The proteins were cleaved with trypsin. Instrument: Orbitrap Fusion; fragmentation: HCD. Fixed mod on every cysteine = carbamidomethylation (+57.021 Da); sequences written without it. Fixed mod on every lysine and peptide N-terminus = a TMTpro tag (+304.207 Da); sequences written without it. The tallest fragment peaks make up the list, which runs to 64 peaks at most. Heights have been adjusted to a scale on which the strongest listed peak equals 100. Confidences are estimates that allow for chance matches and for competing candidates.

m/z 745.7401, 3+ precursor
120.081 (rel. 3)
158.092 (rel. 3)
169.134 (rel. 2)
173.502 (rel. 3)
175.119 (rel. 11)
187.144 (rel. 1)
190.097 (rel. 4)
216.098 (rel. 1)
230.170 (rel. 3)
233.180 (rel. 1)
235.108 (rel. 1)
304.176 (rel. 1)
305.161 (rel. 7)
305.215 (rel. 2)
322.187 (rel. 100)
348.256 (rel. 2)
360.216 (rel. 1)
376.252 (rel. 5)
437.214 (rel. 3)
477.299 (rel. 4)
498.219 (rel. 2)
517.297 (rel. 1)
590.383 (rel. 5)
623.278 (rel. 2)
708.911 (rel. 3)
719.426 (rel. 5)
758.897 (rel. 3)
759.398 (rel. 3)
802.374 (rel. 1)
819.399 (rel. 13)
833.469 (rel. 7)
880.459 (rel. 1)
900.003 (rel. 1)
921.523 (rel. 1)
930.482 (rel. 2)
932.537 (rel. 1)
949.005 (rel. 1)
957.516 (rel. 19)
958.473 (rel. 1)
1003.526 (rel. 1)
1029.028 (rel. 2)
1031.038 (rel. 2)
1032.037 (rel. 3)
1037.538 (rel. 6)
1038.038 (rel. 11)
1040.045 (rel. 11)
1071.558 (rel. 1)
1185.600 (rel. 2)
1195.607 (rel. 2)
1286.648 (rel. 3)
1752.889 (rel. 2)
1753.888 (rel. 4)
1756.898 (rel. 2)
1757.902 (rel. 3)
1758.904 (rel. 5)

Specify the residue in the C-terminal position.
R (arginine).

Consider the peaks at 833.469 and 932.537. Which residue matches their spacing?
Observed difference: 99.068. Matching residue: valine (V). Residue mass: 99.068.

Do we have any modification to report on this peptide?
No, nothing to report.

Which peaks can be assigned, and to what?
175.12 y_1
322.19 y_2
437.21 y_3
623.28 y_5
819.40 y_7
758.90 y_13(2+)
1758.90 y_15
930.48 y_16(2+)
376.25 b_1
477.30 b_2
590.38 b_3
719.43 b_4
833.47 b_5
932.54 b_6
708.91 b_10(2+)
900.00 b_14(2+)
957.52 b_15(2+)
158.09 y_1-NH3
304.18 y_2-H2O
305.16 y_2-NH3
802.37 y_7-NH3
958.47 y_8-NH3
1071.56 y_9-NH3
1185.60 y_10-NH3
1286.65 y_11-NH3
949.01 b_15-NH3(2+)
348.26 a_1
216.10 int(TN)
498.22 int(PVGED)
120.08 imm(F)
305.22 cleaved tag
759.40 y_13(2+)+i

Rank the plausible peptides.
1) ATLENVTNLRPVGEDFR (prob. 0.99)

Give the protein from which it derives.
CXXC motif containing zinc binding protein (Czib, Q498R7), residues 10 to 26; number of other genes with the same peptide: 1.

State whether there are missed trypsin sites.
Missed cleavages: none.